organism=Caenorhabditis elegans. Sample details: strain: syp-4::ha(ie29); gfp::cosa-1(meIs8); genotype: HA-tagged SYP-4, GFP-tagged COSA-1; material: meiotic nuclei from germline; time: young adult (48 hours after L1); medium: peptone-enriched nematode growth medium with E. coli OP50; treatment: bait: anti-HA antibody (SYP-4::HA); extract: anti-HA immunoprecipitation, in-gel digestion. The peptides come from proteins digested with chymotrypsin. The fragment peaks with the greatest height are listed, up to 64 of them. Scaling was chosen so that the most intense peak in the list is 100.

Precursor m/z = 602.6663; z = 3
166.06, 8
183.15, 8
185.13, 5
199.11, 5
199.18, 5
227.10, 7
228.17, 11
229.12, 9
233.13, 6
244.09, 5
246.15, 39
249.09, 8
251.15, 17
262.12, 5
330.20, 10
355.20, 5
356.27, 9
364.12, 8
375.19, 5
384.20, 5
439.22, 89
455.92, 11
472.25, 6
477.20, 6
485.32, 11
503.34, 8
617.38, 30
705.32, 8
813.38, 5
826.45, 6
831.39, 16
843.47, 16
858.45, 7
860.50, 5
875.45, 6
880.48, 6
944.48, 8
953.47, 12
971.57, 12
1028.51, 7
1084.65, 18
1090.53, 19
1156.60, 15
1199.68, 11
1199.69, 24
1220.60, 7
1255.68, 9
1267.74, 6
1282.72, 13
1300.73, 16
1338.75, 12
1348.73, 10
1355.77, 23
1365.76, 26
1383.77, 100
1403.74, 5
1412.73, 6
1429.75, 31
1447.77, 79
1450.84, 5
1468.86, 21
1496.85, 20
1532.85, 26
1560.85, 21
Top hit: KVKFNPEKIDTM(ox)IVQ (0.99)
Modifications: oxidation on M12; Calculated mass: 1804.9757 Da; Explained intensity: 52%; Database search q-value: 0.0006; Protein: Nop domain-containing protein (nol-58, O45012); Location: 148-162; Protein's organism: Caenorhabditis elegans; Measured neutral mass: 1804.977 Da; Termini: one end was not made by the enzyme
Marked peaks:
246.15	y2+
228.17	b2+
356.27	b3+
503.34	b4+
617.38	b5+
843.47	b7+
971.57	b8+
1084.65	b9+
1199.68	b10+
1300.73	b11+
1447.77	b12+
1560.85	b13+
229.12	y2-NH3+
485.32	b4-H2O+
826.45	b7-NH3+
1282.72	b11-H2O+
1383.77	b12-CH4SO+
1429.75	b12-H2O+
1496.85	b13-CH4SO+
1532.85	a13+
355.20	internal-PEK
364.12	internal-DTM(ox)
477.20	internal-IDTM(ox)